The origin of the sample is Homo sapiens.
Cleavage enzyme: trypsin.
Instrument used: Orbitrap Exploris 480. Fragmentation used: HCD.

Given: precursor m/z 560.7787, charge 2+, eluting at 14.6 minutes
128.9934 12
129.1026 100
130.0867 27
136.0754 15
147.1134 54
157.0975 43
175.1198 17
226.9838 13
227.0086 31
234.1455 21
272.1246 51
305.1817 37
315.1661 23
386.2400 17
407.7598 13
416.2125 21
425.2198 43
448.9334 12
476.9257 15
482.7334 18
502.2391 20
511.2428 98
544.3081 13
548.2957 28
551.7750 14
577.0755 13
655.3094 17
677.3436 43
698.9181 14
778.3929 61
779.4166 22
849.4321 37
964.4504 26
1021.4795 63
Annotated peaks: {"a2": 129.1026, "y1-NH3": 130.0867, "y1": 147.1134, "b2": 157.0975, "y2": 234.1455, "b3": 272.1246, "y3": 305.1817, "internal KDA": 315.1661, "y8-H2O²⁺": 416.2125, "y8²⁺": 425.2198, "y9²⁺": 482.7334, "y10-H2O²⁺": 502.2391, "y10²⁺": 511.2428, "precursor-H2O²⁺": 551.7750, "y6": 677.3436, "y7": 778.3929, "y8": 849.4321, "y9": 964.4504, "y10": 1021.4795}
Sequence: VGDATEKDASK - confident, 99%
Share of listed intensity explained: 76% | Source protein: Splicing factor 45 (RBM17, Q96I25) | Position in protein: 279-289 | Organism: Homo sapiens | Measured neutral mass: 1119.543 Da | Peptide ends: one end was not made by the enzyme